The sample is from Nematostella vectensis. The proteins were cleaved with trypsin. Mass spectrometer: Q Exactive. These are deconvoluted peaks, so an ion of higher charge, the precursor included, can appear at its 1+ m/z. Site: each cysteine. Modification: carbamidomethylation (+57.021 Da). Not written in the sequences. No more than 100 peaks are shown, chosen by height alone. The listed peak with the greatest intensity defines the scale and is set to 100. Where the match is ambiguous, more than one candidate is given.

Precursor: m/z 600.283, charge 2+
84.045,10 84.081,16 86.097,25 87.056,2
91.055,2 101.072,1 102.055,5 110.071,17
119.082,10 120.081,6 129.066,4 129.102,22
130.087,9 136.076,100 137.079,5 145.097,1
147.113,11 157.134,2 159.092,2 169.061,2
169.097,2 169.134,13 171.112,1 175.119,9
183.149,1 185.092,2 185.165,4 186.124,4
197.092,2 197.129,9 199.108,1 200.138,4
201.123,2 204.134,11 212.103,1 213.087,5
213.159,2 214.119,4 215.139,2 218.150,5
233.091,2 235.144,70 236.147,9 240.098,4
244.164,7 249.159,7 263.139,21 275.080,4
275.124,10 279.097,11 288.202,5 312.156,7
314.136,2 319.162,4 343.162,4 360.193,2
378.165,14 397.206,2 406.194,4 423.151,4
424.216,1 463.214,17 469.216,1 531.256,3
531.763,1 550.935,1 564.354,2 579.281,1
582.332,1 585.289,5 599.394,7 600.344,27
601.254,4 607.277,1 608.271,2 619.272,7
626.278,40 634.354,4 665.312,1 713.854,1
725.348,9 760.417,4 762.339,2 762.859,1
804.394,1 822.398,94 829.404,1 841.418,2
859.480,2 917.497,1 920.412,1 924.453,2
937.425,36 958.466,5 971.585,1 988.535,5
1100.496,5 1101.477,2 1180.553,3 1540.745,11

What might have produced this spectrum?
VYDPVYGSDGK [very strong]

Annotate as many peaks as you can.
  84.081 imm. K-17
  129.102 y1-18
  130.087 y1-17
  136.076 imm. Y
  137.079 imm. Y isotope
  147.113 y1
  169.134 int. PV-28
  185.092 int. DP-28
  186.124 y2-18
  197.129 int. PV
  204.134 y2
  213.087 int. DP
  235.144 a2
  236.147 a2 isotope
  263.139 b2
  279.097 int. YD
  312.156 int. DPV
  319.162 y3
  360.193 int. PVY
  378.165 b3
  406.194 y4
  423.151 int. YGSD
  463.214 y5
  469.216 y9^2+
  608.271 y6-18
  619.272 int. PVYGSD
  626.278 y6
  725.348 y7
  804.394 y8-18
  822.398 y8
  937.425 y9
  1100.496 y10

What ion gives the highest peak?
Peak at m/z 136.076, assigned imm. Y: the immonium ion of tyrosine.

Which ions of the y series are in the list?
y1, y2, y3, y4, y5, y6, y7, y8, y9 and y10.

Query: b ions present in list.
b2 and b3.